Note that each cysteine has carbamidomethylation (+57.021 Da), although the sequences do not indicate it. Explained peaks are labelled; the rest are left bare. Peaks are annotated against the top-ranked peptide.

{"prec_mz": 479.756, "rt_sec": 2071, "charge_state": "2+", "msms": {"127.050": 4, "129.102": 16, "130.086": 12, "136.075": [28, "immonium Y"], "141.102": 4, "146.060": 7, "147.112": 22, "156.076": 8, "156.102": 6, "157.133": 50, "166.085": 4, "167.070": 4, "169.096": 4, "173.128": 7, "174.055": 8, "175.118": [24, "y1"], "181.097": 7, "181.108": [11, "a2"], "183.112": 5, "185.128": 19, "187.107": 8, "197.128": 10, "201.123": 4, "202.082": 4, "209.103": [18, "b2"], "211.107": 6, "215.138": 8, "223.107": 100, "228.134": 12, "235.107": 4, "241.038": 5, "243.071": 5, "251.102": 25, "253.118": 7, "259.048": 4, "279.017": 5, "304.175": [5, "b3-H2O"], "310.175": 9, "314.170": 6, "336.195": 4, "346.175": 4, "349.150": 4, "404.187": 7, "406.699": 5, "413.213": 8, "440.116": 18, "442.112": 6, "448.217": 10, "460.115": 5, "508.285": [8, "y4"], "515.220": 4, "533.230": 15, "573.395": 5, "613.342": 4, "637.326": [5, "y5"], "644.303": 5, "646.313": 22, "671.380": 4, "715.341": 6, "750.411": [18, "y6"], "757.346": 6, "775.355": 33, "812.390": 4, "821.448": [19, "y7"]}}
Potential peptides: {"HALEIGYR": "99%"}
Chemical formula: C43H67N13O12
Calculated mass: 957.5032 Da
From protein: cGMP-inhibited 3',5'-cyclic phosphodiesterase 3A (PDE3A, Q14432)
Organism: Homo sapiens
Precursor neutral mass: 957.497 Da
Cleavage: one end was not made by the enzyme
Residues whose order the peaks leave open: I5-Y7

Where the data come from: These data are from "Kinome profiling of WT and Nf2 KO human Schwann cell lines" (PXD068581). Sample origin: Homo sapiens. Recorded for this sample: strain: hTERT ipn02.3 2lambda Schwann cell line; material: cultured Schwann cells; genotype: NF2 knockout; clone: NF2 knockout clone 3; medium: DMEM with 10% fetal bovine serum; extract: multiplexed kinase inhibitor bead (MIB) enrichment. Enzymatic digestion was performed using trypsin. The instrument in this experiment was Q Exactive HF; ions were fragmented by HCD.